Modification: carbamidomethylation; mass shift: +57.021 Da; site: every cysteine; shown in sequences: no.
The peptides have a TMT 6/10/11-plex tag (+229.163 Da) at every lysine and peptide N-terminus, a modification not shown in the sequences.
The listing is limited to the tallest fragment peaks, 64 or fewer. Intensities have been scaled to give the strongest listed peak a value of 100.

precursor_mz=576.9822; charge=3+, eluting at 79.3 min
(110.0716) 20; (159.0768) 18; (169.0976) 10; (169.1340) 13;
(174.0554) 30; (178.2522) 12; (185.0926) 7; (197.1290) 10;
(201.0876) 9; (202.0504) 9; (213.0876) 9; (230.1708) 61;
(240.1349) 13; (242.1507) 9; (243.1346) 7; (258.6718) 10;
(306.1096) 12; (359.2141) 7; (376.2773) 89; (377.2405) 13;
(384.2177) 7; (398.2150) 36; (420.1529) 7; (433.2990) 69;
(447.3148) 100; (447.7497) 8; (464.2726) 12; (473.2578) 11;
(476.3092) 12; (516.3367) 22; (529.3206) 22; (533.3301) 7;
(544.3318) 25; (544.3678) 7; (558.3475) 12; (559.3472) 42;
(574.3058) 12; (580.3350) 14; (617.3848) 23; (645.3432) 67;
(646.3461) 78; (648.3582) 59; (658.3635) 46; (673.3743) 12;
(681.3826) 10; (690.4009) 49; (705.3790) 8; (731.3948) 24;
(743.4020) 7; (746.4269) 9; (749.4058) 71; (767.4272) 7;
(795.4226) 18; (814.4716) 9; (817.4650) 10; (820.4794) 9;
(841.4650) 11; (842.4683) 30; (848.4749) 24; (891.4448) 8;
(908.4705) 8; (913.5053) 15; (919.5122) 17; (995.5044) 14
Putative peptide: FVGDTVAETM(+15.99)GK 0.99
Molecular formula: C70[13C]8H127N15[15N]2O24S
Theoretical neutral mass: 1727.9170 Da
Precursor mass error: +4.5 ppm
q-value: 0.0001
Species: Desulfitobacterium hafniense
Neutral mass: 1727.925 Da
Residues whose order the peaks leave open: none
Peaks accounted for:
(110.0716) 20 = unassigned; (159.0768) 18 = unassigned; (169.0976) 10 = unassigned; (169.1340) 13 = unassigned;
(174.0554) 30 = unassigned; (178.2522) 12 = unassigned; (185.0926) 7 = unassigned; (197.1290) 10 = unassigned;
(201.0876) 9 = unassigned; (202.0504) 9 = unassigned; (213.0876) 9 = unassigned; (230.1708) 61 = intact tag;
(240.1349) 13 = unassigned; (242.1507) 9 = unassigned; (243.1346) 7 = unassigned; (258.6718) 10 = unassigned;
(306.1096) 12 = unassigned; (359.2141) 7 = unassigned; (376.2773) 89 = y_1; (377.2405) 13 = b_1;
(384.2177) 7 = unassigned; (398.2150) 36 = unassigned; (420.1529) 7 = unassigned; (433.2990) 69 = y_2;
(447.3148) 100 = unassigned; (447.7497) 8 = unassigned; (464.2726) 12 = unassigned; (473.2578) 11 = unassigned;
(476.3092) 12 = b_2; (516.3367) 22 = y_3-CH4SO; (529.3206) 22 = unassigned; (533.3301) 7 = b_3;
(544.3318) 25 = unassigned; (544.3678) 7 = unassigned; (558.3475) 12 = unassigned; (559.3472) 42 = unassigned;
(574.3058) 12 = unassigned; (580.3350) 14 = y_3; (617.3848) 23 = y_4-CH4SO; (645.3432) 67 = unassigned;
(646.3461) 78 = unassigned; (648.3582) 59 = b_4; (658.3635) 46 = unassigned; (673.3743) 12 = unassigned;
(681.3826) 10 = y_4; (690.4009) 49 = unassigned; (705.3790) 8 = unassigned; (731.3948) 24 = b_5-H2O;
(743.4020) 7 = unassigned; (746.4269) 9 = y_5-CH4SO; (749.4058) 71 = b_5; (767.4272) 7 = unassigned;
(795.4226) 18 = unassigned; (814.4716) 9 = unassigned; (817.4650) 10 = y_6-CH4SO; (820.4794) 9 = a_6;
(841.4650) 11 = unassigned; (842.4683) 30 = unassigned; (848.4749) 24 = b_6; (891.4448) 8 = unassigned;
(908.4705) 8 = unassigned; (913.5053) 15 = unassigned; (919.5122) 17 = b_7; (995.5044) 14 = unassigned

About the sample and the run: The biological material was derived from Desulfitobacterium hafniense DCB-2. Conditions of this sample: strain: DCB-2; material: cells; extract: OFF-Gel peptide fraction; fraction: 01. The peptides result from digestion with trypsin. Precursors were fragmented using HCD; instrument: Orbitrap Fusion Lumos.